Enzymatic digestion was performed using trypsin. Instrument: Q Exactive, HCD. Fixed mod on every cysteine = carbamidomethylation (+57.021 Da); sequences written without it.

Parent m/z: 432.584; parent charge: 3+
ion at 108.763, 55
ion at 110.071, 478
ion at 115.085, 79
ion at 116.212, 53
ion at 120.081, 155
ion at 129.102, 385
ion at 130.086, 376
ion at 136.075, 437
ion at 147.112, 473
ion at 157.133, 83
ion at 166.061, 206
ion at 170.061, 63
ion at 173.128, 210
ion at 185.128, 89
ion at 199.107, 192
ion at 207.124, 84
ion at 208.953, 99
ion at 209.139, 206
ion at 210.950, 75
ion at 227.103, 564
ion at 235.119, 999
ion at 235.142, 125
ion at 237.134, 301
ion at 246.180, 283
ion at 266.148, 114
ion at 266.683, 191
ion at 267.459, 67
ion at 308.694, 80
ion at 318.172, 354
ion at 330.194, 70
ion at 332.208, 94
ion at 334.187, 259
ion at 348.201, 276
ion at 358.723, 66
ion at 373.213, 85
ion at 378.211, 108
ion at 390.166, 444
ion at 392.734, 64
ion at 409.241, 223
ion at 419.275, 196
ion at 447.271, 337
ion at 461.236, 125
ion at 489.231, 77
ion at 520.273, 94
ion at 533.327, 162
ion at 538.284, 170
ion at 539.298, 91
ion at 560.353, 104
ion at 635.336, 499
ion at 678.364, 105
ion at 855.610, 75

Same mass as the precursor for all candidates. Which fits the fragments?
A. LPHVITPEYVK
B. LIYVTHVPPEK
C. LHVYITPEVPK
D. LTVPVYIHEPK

A

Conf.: confident, 99%
Annotation: y1+ at 147.112 | y2+ at 246.180 | y3+ at 409.241 | y4+ at 538.284 | y5+ at 635.336 | y5++ at 318.172 | b3+ at 348.201 | b4+ at 447.271 | b5+ at 560.353 | y1-H2O+ at 129.102 | y1-NH3+ at 130.086 | y4-H2O+ at 520.273 | b3-H2O+ at 330.194 | a4+ at 419.275 | PHV internal at 334.187 | PEY internal at 390.166 | PEYV internal at 489.231 | immonium H at 110.071 | immonium Y at 136.075